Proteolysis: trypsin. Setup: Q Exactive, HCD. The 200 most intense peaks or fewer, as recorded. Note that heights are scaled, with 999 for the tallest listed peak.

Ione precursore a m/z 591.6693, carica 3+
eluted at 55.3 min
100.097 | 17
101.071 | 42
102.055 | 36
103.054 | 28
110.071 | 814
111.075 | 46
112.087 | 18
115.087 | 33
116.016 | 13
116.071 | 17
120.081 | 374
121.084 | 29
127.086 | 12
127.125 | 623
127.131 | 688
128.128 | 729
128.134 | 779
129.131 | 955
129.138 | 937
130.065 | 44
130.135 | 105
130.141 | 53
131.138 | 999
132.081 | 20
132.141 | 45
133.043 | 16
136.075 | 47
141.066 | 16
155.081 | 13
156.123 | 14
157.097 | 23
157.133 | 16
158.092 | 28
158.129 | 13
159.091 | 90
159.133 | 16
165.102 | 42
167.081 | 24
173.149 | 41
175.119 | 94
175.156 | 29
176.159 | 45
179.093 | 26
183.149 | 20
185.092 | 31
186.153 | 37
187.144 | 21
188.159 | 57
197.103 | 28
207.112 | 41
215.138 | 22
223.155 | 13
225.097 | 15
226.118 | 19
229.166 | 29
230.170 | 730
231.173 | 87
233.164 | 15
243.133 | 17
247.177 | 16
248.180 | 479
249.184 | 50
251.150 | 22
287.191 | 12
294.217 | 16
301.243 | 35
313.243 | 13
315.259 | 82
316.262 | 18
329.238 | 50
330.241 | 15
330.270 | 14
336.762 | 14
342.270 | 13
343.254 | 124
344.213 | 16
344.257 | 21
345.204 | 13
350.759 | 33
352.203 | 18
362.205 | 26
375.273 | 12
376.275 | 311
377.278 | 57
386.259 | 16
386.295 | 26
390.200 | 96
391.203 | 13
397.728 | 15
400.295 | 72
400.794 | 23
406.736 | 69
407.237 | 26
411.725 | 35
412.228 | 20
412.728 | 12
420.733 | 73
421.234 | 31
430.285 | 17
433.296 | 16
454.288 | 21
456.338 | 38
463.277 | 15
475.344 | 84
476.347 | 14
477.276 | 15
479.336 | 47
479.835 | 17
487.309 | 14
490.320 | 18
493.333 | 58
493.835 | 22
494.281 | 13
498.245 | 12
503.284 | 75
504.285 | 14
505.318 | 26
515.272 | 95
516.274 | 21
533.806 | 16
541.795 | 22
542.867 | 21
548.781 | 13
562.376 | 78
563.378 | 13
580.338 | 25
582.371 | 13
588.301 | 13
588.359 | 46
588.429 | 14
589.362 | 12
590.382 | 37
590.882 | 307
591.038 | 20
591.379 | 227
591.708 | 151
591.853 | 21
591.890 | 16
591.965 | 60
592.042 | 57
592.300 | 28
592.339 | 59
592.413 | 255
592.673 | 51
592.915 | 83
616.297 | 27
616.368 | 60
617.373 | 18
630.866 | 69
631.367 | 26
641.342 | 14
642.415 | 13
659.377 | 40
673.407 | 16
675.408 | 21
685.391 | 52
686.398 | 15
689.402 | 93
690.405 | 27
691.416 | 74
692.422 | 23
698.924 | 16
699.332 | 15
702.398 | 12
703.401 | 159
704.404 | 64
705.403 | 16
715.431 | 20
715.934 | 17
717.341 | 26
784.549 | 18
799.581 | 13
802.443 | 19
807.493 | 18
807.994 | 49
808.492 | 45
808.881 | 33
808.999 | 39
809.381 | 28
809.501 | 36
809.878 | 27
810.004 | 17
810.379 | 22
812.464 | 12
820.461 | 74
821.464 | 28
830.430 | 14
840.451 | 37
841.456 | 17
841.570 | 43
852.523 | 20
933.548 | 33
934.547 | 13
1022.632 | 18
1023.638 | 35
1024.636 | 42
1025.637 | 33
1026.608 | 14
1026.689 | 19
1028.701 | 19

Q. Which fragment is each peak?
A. 376.275 -> y1 +K[TMT6plex], 475.344 -> y2 +V, 562.376 -> y3 +S, 691.416 -> y4 +E, 820.461 -> y5 +E, 933.548 -> y6 +L, 343.254 -> b1 +[TMT6plex]-I, 503.284 -> b2 +C[Carbamidomethyl], 616.368 -> b3 +I, 703.401 -> b4 +S, 420.733 -> b5++ +H, 477.276 -> b6++ +L, 541.795 -> b7++ +E, 673.407 -> y4-H2O, 802.443 -> y5-H2O, 685.391 -> b4-H2O, 411.725 -> b5-H2O++, 315.259 -> a1, 675.408 -> a4, 102.055 -> immonium E, 110.071 -> immonium H, 133.043 -> immonium C(cam), 230.170 -> whole tag, 127.125 -> reporter ion, 127.131 -> reporter ion, 128.128 -> reporter ion, 128.134 -> reporter ion, 129.131 -> reporter ion, 129.138 -> reporter ion, 130.135 -> reporter ion, 130.141 -> reporter ion, 131.138 -> reporter ion, 111.075 -> immonium H isotope, 132.141 -> reporter ion isotope, 231.173 -> whole tag isotope, 316.262 -> a1 isotope, 344.257 -> b1 isotope, 377.278 -> y1 isotope, 412.228 -> b5-H2O++ isotope, 412.728 -> b5-H2O++ 2nd isotope, 421.234 -> b5++ isotope, 476.347 -> y2 isotope, 504.285 -> b2 isotope, 563.378 -> y3 isotope, 617.373 -> b3 isotope, 686.398 -> b4-H2O isotope, 692.422 -> y4 isotope, 704.404 -> b4 isotope, 705.403 -> b4 2nd isotope, 821.464 -> y5 isotope, 934.547 -> y6 isotope

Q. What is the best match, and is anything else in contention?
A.
  [TMT6plex]-IC[Carbamidomethyl]ISHLEESVK[TMT6plex] - 99%

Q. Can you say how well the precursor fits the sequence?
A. The calculated m/z comes out at 591.6709, for an error of -2.7 ppm.

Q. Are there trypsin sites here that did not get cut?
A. Count: 0.

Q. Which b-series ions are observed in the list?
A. b1, b2, b3, b4, b5, b6 and b7.